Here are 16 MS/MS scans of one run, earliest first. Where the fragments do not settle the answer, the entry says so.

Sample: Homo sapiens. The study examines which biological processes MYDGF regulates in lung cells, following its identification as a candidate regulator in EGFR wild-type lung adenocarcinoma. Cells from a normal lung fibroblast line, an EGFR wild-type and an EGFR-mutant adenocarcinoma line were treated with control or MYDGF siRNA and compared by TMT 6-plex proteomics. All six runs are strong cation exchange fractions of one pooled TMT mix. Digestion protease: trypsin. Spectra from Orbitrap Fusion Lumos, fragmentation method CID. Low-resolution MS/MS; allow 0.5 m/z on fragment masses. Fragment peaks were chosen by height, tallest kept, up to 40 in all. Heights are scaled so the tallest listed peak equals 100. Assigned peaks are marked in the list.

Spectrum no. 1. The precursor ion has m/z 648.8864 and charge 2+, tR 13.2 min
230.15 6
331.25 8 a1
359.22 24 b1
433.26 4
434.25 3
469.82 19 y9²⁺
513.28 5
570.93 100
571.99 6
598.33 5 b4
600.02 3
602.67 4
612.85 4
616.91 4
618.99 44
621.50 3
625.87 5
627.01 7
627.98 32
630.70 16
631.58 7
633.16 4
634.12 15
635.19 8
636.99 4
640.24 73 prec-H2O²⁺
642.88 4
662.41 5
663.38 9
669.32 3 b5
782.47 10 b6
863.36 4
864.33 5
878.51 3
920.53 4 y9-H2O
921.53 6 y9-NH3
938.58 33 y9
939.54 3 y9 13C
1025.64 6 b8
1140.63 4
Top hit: [+229.1629]-EPAAAISRPR, 99%
Error: +5.4 ppm | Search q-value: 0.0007 | Protein's organism: Homo sapiens | Measured neutral mass: 1295.758 Da

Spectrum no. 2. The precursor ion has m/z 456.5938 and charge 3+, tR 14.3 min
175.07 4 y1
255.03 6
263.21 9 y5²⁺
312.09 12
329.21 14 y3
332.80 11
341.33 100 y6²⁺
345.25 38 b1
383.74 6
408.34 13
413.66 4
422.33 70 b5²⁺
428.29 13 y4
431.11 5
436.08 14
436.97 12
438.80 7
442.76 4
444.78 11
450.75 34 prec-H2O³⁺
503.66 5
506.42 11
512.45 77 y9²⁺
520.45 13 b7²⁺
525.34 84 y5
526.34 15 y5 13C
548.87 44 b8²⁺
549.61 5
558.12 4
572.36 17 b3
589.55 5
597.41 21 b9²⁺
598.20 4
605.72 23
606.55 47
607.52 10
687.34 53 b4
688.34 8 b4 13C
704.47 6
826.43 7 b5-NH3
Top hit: [+229.1629]-DLNDRPVGPR, 99%
Error: +5.5 ppm | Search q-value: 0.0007 | Protein's organism: Homo sapiens | Measured neutral mass: 1366.760 Da

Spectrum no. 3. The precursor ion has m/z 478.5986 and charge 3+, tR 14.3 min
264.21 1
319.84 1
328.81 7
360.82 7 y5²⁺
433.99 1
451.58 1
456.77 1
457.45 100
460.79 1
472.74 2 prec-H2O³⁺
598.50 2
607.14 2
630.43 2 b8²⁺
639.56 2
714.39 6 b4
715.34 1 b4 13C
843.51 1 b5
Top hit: [+229.1629]-QLQDEM[+15.9949]LRR, 90%
Error: +5.6 ppm | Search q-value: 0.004 | Protein's organism: Homo sapiens | Measured neutral mass: 1432.774 Da

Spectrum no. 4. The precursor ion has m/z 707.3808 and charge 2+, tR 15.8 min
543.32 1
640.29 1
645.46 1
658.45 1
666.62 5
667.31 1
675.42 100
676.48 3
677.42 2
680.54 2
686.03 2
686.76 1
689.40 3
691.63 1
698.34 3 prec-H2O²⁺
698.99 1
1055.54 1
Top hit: [+229.1629]-EALM[+15.9949]AHGLGNR, 60% or anything else, 40%
Measured neutral mass: 1412.747 Da

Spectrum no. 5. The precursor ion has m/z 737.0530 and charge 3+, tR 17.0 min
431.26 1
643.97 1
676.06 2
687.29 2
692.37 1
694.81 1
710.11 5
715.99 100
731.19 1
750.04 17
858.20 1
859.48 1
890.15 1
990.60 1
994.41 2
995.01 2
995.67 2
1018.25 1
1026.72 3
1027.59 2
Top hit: [+229.1629]-SAEAAAEATK[+229.1629]NM[+15.9949]EAGAGR, 60% or anything else, 40%
Measured neutral mass: 2208.137 Da

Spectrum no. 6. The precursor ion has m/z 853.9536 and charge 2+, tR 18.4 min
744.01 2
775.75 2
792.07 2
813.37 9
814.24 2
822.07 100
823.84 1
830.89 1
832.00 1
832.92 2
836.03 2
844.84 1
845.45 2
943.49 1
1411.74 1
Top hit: [+229.1629]-LSNRPAFM[+15.9949]PSEGR, 60% or anything else, 40%
Measured neutral mass: 1705.893 Da

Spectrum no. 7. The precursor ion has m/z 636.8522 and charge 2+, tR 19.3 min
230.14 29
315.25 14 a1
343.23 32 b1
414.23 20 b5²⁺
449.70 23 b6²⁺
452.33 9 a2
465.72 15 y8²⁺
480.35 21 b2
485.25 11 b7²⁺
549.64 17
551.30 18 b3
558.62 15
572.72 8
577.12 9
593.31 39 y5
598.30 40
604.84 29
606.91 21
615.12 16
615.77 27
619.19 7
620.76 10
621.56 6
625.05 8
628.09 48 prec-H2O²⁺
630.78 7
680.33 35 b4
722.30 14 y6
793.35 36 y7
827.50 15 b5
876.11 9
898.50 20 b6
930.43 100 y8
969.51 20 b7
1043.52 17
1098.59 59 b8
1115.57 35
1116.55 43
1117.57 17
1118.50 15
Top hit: [+229.1629]-LHAEFAAER, 99%
Error: +5.7 ppm | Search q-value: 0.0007 | Protein's organism: Homo sapiens | Measured neutral mass: 1271.690 Da

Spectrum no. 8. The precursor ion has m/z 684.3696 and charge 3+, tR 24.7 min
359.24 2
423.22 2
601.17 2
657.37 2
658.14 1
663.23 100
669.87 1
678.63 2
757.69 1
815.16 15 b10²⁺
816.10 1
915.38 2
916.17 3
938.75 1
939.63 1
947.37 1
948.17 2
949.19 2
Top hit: [+229.1629]-LEEIK[+229.1629]ENAQDTM[+15.9949]R, 90%
Error: +4.8 ppm | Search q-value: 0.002 | Protein's organism: Homo sapiens | Measured neutral mass: 2050.087 Da

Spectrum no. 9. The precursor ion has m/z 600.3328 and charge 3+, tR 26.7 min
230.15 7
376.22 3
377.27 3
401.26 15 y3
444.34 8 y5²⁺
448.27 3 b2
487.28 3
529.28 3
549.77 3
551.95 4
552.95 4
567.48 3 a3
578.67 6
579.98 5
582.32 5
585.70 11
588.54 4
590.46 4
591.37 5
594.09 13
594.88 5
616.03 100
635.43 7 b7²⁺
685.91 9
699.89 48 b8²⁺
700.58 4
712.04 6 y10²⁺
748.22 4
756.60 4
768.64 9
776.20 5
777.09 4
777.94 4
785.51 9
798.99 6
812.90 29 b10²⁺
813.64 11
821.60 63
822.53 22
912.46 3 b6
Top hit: [+229.1629]-FAFSTEK[+229.1629]EPER, 99%
Error: +5.5 ppm | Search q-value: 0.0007 | Protein's organism: Homo sapiens | Measured neutral mass: 1797.977 Da

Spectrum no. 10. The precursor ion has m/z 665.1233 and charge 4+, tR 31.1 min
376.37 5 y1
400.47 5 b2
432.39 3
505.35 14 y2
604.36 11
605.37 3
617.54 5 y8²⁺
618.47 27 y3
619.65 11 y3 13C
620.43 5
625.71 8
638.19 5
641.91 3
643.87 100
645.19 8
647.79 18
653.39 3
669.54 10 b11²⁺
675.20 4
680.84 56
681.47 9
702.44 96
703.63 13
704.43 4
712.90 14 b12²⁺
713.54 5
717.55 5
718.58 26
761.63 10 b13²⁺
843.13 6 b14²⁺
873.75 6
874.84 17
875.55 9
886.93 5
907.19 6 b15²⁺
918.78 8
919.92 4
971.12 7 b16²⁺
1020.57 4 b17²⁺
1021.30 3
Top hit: [+229.1629]-LGHVVM[+15.9949]GNNAVSPYQQVIEK[+229.1629], 99%
Error: +8.6 ppm | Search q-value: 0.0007 | Protein's organism: Homo sapiens | Measured neutral mass: 2656.464 Da

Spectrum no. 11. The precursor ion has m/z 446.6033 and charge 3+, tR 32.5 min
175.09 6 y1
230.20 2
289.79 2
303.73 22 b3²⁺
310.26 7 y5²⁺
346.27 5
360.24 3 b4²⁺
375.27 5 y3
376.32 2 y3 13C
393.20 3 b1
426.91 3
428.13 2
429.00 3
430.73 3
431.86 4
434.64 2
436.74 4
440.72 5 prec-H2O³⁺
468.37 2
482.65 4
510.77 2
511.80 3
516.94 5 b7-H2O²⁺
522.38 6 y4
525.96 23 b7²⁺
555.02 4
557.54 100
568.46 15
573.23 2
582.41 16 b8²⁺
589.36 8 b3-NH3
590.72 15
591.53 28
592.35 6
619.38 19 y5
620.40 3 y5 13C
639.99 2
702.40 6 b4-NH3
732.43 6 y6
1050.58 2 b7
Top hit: [+229.1629]-YGRLPFSIR, 99%
Error: +4.6 ppm | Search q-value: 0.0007 | Protein's organism: Homo sapiens | Measured neutral mass: 1336.788 Da

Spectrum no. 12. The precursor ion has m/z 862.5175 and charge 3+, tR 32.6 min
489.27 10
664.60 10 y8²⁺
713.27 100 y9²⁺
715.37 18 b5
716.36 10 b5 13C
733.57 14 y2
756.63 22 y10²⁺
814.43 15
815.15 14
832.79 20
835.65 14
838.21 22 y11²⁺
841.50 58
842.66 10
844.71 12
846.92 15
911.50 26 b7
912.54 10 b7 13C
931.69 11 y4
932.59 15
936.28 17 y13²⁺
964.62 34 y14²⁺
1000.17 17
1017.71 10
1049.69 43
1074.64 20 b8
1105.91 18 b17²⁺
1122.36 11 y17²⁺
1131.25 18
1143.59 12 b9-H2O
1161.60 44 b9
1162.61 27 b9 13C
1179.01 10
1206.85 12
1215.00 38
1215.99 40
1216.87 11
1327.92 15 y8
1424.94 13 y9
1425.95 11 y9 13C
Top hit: [+229.1629]-LEEGGPVYSPPAEVVVK[+229.1629]K[+229.1629], 99%
Error: +8.6 ppm | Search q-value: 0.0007 | Protein's organism: Homo sapiens | Measured neutral mass: 2584.531 Da

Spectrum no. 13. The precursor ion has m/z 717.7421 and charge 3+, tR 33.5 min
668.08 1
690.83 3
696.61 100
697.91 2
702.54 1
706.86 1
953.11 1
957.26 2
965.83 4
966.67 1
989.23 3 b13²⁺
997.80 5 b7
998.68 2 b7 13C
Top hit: [+229.1629]-LEVNLQAM[+15.9949]K[+229.1629]AQFER, 60% or anything else, 40%
Measured neutral mass: 2150.204 Da

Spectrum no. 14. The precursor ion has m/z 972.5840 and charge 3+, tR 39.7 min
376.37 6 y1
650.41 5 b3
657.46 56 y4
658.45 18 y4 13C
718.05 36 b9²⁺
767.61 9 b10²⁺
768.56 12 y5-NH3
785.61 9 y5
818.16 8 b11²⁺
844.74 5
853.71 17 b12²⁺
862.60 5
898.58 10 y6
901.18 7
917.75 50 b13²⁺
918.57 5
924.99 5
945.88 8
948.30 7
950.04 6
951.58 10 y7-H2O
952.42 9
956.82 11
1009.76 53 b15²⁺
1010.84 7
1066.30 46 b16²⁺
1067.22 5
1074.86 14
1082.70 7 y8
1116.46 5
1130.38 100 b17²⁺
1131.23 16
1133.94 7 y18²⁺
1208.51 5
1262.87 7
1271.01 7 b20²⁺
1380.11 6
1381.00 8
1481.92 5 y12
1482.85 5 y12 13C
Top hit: [+229.1629]-YQEALAK[+229.1629]GDVTAQIALQPALK[+229.1629], 99%
Error: +6.9 ppm | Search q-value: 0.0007 | Protein's organism: Homo sapiens | Measured neutral mass: 2914.730 Da

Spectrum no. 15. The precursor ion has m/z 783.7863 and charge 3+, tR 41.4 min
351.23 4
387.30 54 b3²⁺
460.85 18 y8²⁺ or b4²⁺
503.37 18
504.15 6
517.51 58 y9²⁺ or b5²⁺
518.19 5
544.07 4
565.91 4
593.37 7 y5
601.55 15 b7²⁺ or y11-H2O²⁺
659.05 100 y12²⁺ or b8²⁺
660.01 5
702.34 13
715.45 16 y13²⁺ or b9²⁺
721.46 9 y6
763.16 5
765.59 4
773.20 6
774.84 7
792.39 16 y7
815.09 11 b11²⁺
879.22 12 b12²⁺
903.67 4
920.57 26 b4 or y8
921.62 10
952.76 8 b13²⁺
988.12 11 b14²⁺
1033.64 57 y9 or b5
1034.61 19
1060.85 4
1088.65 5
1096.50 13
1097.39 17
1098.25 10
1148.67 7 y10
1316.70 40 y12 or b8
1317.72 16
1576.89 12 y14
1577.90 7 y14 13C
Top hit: [+229.1629]-AK[+229.1629]DFLPADIQAQFAISR, 99%
Error: +4.8 ppm | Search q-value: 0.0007 | Protein's organism: Homo sapiens | Measured neutral mass: 2348.337 Da

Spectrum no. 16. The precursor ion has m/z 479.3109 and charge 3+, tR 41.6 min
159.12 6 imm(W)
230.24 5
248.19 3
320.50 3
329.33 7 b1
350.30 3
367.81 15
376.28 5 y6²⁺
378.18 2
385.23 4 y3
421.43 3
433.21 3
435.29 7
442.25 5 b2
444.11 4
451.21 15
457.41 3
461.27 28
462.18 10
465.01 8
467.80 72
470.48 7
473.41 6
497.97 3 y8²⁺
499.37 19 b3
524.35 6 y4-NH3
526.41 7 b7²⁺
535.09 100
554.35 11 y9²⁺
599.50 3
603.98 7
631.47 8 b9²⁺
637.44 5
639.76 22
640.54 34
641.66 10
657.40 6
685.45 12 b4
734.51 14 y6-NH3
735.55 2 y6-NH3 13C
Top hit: [+229.1629]-VLGWPLRLPR, 99%
Error: +5.7 ppm | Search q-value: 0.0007 | Measured neutral mass: 1434.911 Da